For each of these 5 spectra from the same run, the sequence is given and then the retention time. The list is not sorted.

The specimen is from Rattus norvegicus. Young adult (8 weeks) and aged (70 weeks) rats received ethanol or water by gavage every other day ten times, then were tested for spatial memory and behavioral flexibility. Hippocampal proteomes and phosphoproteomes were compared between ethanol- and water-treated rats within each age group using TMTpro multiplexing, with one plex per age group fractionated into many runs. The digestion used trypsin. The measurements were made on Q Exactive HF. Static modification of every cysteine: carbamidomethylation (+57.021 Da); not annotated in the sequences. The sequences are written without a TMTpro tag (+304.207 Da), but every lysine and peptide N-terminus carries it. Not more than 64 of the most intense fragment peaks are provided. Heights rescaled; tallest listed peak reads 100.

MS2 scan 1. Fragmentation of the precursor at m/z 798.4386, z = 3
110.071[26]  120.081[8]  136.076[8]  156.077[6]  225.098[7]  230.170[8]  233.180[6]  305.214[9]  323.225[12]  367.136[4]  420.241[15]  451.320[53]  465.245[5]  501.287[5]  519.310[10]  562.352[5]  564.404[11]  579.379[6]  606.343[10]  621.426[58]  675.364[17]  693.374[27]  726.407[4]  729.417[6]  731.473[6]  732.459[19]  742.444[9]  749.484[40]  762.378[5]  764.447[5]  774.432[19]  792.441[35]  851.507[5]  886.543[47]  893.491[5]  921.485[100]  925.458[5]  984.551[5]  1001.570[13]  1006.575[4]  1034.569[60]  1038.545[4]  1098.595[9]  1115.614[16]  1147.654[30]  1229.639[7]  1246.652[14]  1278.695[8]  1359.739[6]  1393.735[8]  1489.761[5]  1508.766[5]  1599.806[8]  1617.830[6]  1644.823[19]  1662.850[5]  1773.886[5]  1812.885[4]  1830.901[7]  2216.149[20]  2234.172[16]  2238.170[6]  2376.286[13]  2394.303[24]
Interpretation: DVSSVELLMNN[+0.9840]HQGIK [secure, 99%]
Assigned peaks: 451.320 = y1, 564.404 = y2, 621.426 = y3, 749.484 = y4, 886.543 = y5, 1001.570 = y6, 501.287 = y6 2+, 1115.614 = y7, 1246.652 = y8, 1359.739 = y9, 420.241 = b1, 519.310 = b2, 606.343 = b3, 693.374 = b4, 792.441 = b5, 921.485 = b6, 1034.569 = b7, 1147.654 = b8, 1278.695 = b9, 1644.823 = b12, 731.473 = y4-H2O, 732.459 = y4-NH3, 984.551 = y6-NH3, 1098.595 = y7-NH3, 675.364 = b4-H2O, 774.432 = b5-H2O, 1489.761 = b11-H2O, 1812.885 = b14-NH3, 764.447 = a5, 893.491 = a6, 1006.575 = a7, 367.136 = int(NN[+0.9840]H), 110.071 = imm. H, 305.214 = cleaved tag
Eluted at 71.4 min

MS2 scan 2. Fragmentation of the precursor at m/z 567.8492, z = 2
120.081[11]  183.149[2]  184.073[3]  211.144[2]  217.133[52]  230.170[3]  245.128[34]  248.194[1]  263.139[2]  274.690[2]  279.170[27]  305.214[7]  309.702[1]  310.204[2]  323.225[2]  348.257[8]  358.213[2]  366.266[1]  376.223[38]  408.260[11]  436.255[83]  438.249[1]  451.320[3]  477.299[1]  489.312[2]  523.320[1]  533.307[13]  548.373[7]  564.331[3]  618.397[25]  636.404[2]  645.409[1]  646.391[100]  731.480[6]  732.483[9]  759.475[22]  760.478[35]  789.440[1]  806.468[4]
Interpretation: MPIIPFL [probable, 95%]
Assigned peaks: 279.170 = y2, 376.223 = y3, 489.312 = y4, 436.255 = b1, 533.307 = b2, 646.391 = b3, 759.475 = b4, 358.213 = y3-H2O, 408.260 = a1, 618.397 = a3, 731.480 = a4, 183.149 = int(PI-CO), 211.144 = int(PI), 217.133 = int(PF-CO), 245.128 = int(PF), 120.081 = imm. F, 305.214 = cleaved tag
Eluted at 107.3 min

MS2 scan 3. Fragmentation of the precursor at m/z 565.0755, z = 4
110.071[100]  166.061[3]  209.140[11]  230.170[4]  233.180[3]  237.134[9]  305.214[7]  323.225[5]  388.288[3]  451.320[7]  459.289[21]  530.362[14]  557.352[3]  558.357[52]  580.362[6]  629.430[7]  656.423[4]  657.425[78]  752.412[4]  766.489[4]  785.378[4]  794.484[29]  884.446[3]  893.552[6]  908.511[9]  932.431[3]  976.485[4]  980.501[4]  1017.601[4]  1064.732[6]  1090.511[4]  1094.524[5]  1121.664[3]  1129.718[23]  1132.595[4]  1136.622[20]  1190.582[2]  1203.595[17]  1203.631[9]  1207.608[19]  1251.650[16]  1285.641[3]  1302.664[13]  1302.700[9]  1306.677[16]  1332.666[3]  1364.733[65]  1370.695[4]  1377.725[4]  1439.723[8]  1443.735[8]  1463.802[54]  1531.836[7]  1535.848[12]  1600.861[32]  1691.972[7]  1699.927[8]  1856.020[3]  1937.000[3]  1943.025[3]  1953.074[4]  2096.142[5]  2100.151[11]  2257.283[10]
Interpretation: PGVVHVIDIDRGDEK [secure, 99%]
Assigned peaks: 451.320 = y1, 580.362 = y2, 752.412 = y4, 908.511 = y5, 1136.622 = y7, 1251.650 = y8, 1364.733 = y9, 1463.802 = y10, 1600.861 = y11, 1699.927 = y12, 1856.020 = y14, 459.289 = b2, 558.357 = b3, 657.425 = b4, 794.484 = b5, 893.552 = b6, 1121.664 = b8, 530.362 = a3, 629.430 = a4, 766.489 = a5, 2257.283 = prec, 209.140 = int(VH-CO), 237.134 = int(VH), 110.071 = imm. H, 305.214 = cleaved tag
Eluted at 52.8 min

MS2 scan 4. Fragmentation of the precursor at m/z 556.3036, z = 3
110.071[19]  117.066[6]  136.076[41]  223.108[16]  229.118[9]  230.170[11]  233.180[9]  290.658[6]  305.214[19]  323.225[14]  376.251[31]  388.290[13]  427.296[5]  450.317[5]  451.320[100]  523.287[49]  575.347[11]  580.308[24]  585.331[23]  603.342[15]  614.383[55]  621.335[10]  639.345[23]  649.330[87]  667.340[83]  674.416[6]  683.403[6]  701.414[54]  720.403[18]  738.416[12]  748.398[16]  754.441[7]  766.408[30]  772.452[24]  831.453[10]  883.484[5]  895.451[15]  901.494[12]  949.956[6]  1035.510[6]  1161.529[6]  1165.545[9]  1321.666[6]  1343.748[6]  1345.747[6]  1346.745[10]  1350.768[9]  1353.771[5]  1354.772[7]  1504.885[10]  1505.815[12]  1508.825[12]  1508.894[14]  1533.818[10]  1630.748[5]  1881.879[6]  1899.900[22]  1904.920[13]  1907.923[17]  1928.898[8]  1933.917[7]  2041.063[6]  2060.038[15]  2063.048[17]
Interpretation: AM[+15.9949]GSVEASYK [secure, 99%]
Assigned peaks: 451.320 = y1, 614.383 = y2, 701.414 = y3, 772.452 = y4, 901.494 = y5, 376.251 = b1, 523.287 = b2, 580.308 = b3, 667.340 = b4, 766.408 = b5, 895.451 = b6, 683.403 = y3-H2O, 754.441 = y4-H2O, 883.484 = y5-H2O, 603.342 = b4-CH4SO, 649.330 = b4-H2O, 748.398 = b5-H2O, 831.453 = b6-CH4SO, 1035.510 = b8-H2O, 639.345 = a4, 738.416 = a5, 229.118 = int(VE), 136.076 = imm. Y, 305.214 = cleaved tag
Eluted at 38.9 min

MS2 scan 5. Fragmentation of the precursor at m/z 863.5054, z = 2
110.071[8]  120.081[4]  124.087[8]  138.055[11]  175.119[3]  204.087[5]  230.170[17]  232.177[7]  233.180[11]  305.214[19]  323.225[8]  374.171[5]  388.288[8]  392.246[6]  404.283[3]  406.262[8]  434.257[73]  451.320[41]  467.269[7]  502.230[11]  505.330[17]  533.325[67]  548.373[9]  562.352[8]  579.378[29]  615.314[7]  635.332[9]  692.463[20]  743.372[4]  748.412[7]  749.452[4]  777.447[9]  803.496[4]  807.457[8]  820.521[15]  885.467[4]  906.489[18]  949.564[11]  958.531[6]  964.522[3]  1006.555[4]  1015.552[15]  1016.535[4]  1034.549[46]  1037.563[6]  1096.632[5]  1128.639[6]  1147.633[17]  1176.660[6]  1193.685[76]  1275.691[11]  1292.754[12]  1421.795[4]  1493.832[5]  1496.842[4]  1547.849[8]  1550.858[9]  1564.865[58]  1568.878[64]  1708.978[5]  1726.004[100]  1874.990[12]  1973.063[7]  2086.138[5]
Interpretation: EVPFEQIQK [secure, 99%]
Assigned peaks: 451.320 = y1, 579.378 = y2, 692.463 = y3, 820.521 = y4, 949.564 = y5, 1096.632 = y6, 1193.685 = y7, 1292.754 = y8, 434.257 = b1, 533.325 = b2, 777.447 = b4, 906.489 = b5, 1034.549 = b6, 1147.633 = b7, 1275.691 = b8, 562.352 = y2-NH3, 803.496 = y4-NH3, 1176.660 = y7-NH3, 1016.535 = b6-H2O, 406.262 = a1, 505.330 = a2, 749.452 = a4, 1006.555 = a6, 1726.004 = prec, 374.171 = int(PFE), 502.230 = int(PFEQ), 615.314 = int(PFEQI), 743.372 = int(PFEQIQ), 120.081 = imm. F, 305.214 = cleaved tag
Eluted at 65.7 min